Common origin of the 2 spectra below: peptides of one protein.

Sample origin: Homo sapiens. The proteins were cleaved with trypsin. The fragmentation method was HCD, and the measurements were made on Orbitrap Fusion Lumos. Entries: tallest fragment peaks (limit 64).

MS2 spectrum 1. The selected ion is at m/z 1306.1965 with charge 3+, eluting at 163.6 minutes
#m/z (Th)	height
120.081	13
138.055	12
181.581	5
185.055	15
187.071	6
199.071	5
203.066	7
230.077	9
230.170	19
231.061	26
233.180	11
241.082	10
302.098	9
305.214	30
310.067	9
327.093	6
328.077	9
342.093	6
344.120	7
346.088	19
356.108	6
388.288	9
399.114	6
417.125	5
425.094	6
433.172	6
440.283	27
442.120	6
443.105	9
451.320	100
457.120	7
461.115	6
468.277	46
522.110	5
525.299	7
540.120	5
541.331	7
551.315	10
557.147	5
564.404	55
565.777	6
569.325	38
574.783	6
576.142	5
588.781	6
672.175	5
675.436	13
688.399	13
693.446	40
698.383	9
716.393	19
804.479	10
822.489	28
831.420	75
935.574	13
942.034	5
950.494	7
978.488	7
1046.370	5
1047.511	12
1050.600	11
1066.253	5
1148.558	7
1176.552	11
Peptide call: [TMTpro]-YTFDFS[Phospho]EEEDDDADDDDDDNNDLEELK[TMTpro] (prob. 99%)
Peaks accounted for: 120.081 (immonium F); 187.071 (int. DA); 203.066 (int. DD-CO); 230.077 (int. DN); 231.061 (int. DD); 302.098 (int. DDA); 305.214 (whole tag); 344.120 (int. DNN); 346.088 (int. DDD); 417.125 (int. DDDA); 440.283 (a1); 451.320 (y1); 461.115 (int. DDDD); 468.277 (b1); 541.331 (a2); 551.315 (b2-H2O); 564.404 (y2); 569.325 (b2); 675.436 (y3-H2O); 688.399 (a3); 693.446 (y3); 698.383 (b3-H2O); 716.393 (b3); 804.479 (y4-H2O); 822.489 (y4); 831.420 (b4); 935.574 (y5); 950.494 (a5); 978.488 (b5); 1047.511 (b6-H3PO4); 1050.600 (y6); 1176.552 (b7-H3PO4)

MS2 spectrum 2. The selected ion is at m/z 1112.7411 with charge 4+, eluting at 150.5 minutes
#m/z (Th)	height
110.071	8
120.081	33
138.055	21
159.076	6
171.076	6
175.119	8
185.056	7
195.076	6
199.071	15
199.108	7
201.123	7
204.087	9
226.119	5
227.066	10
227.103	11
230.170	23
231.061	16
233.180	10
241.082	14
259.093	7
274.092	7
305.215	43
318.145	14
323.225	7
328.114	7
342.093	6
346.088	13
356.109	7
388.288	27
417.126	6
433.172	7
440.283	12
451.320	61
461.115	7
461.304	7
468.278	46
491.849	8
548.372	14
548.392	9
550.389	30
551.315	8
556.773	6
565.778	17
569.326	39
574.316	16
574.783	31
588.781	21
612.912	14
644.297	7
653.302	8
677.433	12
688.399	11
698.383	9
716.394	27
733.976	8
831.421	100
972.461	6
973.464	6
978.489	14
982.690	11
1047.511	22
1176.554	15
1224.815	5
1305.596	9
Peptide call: [TMTpro]-YTFDFS[Phospho]EEEDDDADDDDDDNNDLEELK[TMTpro]VK[TMTpro] (prob. 99%)
Peaks accounted for: 120.081 (immonium F); 231.061 (int. DD); 241.082 (int. EE-H2O); 259.093 (int. EE); 305.215 (whole tag); 346.088 (int. DDD); 417.126 (int. DDDA); 440.283 (a1); 451.320 (y1); 461.115 (int. DDDD); 468.278 (b1); 491.849 (y3²⁺); 548.392 (y4²⁺); 550.389 (y2); 551.315 (b2-H2O); 569.326 (b2); 612.912 (y5²⁺); 677.433 (y6²⁺); 688.399 (a3); 698.383 (b3-H2O); 716.394 (b3); 733.976 (y7²⁺); 831.421 (b4); 978.489 (b5); 982.690 (y3); 1047.511 (b6-H3PO4); 1176.554 (b7-H3PO4); 1224.815 (y5); 1305.596 (b8-H3PO4)

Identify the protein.
DNA topoisomerase 2-beta (TOP2B, Q02880).